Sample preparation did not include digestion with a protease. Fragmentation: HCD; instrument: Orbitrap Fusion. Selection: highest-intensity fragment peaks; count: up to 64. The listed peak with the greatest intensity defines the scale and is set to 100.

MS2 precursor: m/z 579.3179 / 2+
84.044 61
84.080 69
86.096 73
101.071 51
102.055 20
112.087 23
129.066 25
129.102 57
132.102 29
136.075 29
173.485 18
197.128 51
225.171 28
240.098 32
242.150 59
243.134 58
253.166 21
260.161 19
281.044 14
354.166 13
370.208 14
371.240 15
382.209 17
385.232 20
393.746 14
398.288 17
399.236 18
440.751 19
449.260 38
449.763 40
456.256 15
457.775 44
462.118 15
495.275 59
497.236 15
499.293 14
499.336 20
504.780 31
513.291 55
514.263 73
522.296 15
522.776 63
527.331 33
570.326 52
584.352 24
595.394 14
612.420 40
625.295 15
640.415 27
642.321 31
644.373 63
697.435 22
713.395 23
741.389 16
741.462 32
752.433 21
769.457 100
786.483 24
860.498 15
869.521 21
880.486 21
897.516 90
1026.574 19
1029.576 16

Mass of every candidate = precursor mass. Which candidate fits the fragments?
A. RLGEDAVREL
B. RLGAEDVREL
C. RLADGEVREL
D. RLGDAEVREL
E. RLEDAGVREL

E

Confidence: 0.99
Annotated peaks: 84.044 is imm(E-H2O) | 86.096 is imm(L/I) | 102.055 is imm(E) | 112.087 is imm(R-NH3) | 132.102 is y1 | 243.134 is y2-H2O | 253.166 is b2-NH3 | 371.240 is a3 | 382.209 is b3-NH3 | 399.236 is b3 | 497.236 is b4-NH3 | 499.293 is y4-NH3 | 514.263 is b4 | 625.295 is b6-NH3 | 642.321 is b6 | 644.373 is y6 | 713.395 is a7 | 741.389 is b7